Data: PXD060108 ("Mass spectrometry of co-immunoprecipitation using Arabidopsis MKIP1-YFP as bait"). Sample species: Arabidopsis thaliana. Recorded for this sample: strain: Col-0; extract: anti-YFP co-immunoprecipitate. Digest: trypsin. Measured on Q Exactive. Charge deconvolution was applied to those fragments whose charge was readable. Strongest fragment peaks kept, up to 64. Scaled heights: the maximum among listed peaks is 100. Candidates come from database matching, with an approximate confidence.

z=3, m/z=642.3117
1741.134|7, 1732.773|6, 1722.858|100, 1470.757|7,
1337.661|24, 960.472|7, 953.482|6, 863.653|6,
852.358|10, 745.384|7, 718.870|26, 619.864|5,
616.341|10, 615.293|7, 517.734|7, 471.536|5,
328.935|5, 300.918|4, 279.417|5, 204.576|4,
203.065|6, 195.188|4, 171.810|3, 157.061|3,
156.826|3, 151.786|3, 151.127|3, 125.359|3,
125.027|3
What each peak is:
y5: 616.341
y6: 745.384
y8: 960.472
y11: 1337.661
y12++: 718.870
y15: 1722.858
b2: 203.065
b8: 852.358
b16-H2O: 1732.773
Leading candidate: SDGTQVLEISQEELAQR with a sodium ion in place of a proton (+21.982 Da) (unlocalised)
Conf.: weak
Neutral mass: 1923.913 Da